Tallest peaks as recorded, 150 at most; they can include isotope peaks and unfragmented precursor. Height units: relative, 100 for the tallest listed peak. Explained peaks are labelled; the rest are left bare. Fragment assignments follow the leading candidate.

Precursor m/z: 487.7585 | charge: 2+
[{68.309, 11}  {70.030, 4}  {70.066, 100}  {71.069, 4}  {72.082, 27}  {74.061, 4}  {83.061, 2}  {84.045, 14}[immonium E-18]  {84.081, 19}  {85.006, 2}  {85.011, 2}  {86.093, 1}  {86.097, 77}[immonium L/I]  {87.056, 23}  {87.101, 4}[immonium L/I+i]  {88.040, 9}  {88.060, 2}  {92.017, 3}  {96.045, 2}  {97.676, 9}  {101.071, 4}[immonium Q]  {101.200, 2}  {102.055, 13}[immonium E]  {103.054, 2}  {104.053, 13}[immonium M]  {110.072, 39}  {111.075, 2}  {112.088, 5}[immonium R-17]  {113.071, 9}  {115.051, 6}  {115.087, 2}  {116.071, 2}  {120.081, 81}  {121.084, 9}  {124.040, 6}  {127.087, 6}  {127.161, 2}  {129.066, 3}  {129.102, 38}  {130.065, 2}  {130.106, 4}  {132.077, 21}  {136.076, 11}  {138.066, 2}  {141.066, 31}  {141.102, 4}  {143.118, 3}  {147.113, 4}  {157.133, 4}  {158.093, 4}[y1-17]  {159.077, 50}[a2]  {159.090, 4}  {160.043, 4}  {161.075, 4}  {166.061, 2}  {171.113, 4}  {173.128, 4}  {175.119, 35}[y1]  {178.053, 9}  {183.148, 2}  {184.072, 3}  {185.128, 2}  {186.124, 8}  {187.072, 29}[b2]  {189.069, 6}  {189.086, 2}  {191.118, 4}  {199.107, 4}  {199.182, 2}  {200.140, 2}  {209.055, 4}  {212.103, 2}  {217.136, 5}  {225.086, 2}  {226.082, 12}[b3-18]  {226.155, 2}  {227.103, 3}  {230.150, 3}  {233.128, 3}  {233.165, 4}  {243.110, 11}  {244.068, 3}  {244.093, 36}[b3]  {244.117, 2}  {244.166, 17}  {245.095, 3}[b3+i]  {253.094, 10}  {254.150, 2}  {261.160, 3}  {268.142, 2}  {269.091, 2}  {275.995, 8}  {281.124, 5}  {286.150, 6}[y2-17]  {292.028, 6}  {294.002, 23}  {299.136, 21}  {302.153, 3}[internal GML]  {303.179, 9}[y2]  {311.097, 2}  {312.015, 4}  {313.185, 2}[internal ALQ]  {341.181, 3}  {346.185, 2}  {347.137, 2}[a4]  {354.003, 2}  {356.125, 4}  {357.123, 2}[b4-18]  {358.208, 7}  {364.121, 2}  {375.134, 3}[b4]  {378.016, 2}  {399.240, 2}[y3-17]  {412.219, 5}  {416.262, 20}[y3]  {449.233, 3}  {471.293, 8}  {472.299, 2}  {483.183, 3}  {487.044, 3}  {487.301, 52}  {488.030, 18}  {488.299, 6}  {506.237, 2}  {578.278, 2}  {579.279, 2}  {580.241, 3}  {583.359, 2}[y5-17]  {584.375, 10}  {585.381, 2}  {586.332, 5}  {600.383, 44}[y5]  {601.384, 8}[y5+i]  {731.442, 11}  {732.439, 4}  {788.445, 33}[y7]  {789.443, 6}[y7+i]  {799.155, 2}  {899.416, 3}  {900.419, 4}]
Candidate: GEGMLALQR
Chance of being right: 99%
Modified residues: none
Molecular formula: C40H71N13O13S
Theoretical neutral mass: 973.5015 Da
Bond coverage: 6 of 8
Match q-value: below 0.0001
Protein match: Complex 1 LYR protein domain-containing protein (LtaPh_3329400, A0A640KWZ1)
Protein positions: 90-98
Protein's organism: Leishmania tarentolae
Neutral mass: 973.502 Da
Residues the ladder does not order: G1-E2, L5-A6

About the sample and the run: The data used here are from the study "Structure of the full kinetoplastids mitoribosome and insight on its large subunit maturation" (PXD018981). Species in the dataset: Leishmania tarentolae and Trypanosoma cruzi cruzi. Digestion enzyme: trypsin. Measured on Q Exactive (HCD).